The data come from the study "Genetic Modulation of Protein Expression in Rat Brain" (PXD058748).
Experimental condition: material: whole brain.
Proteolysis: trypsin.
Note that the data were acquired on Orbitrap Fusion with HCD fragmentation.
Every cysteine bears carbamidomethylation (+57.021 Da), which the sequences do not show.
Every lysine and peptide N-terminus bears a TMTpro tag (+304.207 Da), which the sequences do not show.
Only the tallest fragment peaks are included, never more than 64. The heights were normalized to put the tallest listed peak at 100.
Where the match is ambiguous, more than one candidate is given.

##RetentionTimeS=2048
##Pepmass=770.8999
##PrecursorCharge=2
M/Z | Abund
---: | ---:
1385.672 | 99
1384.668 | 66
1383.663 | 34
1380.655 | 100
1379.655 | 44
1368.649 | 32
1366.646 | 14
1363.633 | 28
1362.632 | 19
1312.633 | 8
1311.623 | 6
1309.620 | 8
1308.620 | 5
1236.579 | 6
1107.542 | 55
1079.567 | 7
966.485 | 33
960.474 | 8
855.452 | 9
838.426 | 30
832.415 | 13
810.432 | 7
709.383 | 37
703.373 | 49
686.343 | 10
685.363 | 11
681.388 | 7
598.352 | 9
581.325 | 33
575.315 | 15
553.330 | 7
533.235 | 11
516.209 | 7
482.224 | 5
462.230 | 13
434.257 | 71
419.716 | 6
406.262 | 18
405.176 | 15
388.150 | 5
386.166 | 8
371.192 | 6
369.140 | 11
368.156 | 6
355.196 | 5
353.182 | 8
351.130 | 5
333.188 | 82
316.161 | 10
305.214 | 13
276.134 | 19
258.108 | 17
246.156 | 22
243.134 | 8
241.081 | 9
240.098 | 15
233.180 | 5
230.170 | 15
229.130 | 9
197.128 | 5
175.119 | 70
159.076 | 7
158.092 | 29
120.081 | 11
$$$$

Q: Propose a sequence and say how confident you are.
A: EFQEQLESAR (prob. 99%)

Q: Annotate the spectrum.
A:
imm F: 120.08
y1-NH3: 158.09
int. SA: 159.08
y1: 175.12
y2-NH3: 229.13
int. QE-H2O: 240.10
int. LE: 243.13
y2: 246.16
int. QE: 258.11
int. FQ: 276.13
tag ion: 305.21
y3-NH3: 316.16
y3: 333.19
int. EQL-H2O: 353.18
int. QEQ-H2O: 368.16
int. EQL: 371.19
int. QEQ: 386.17
int. FQE: 405.18
a1: 406.26
b1: 434.26
y4: 462.23
int. FQEQ: 533.24
a2: 553.33
y5: 575.32
b2: 581.33
a3: 681.39
y6-H2O: 685.36
y6-NH3: 686.34
y6: 703.37
b3: 709.38
a4: 810.43
y7: 832.42
b4: 838.43
y8: 960.47
b5: 966.49
b6: 1079.57
y9: 1107.54

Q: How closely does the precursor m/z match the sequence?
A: Error in ppm: -0.1 (calculated m/z 770.9000).

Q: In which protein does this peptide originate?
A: Methylcrotonoyl-CoA carboxylase subunit alpha, mitochondrial (Mccc1, Q5I0C3), residues 219 to 228.

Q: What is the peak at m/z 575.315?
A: The ion at m/z 575.315 is y5, corresponding to the last 5 residues (LESAR), charge 1+.

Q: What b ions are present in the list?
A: b1, b2, b3, b4, b5 and b6.